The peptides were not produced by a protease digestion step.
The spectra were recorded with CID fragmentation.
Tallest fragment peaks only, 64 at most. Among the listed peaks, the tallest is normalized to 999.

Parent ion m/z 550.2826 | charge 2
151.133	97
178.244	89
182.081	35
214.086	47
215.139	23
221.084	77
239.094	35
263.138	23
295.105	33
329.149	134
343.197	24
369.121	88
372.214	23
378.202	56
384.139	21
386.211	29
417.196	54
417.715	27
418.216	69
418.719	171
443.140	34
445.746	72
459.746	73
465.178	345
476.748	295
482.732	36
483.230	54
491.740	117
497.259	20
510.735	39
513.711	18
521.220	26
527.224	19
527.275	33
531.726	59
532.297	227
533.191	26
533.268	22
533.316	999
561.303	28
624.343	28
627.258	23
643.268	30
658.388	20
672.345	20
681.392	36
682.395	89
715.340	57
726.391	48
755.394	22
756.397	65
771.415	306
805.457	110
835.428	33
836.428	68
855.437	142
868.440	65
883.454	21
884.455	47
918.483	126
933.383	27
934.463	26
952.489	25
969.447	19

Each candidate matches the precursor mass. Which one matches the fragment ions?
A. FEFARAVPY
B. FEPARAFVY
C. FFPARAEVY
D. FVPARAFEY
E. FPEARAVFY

E, peptide FPEARAVFY.

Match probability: 99%
Fragment ions: 182.081 -> y1 | 329.149 -> y2 | 726.391 -> y6 | 855.437 -> y7 | 952.489 -> y8 | 476.748 -> y8^2 | 672.345 -> b6 | 771.415 -> b7 | 386.211 -> b7^2 | 918.483 -> b8 | 459.746 -> b8^2 | 624.343 -> internal PEARAV
Looks chimeric with: FM[Oxidation]FGQKLNV (2+), giving 627.258 -> b5 | 658.388 -> y6 | 805.457 -> y7 | 868.440 -> b7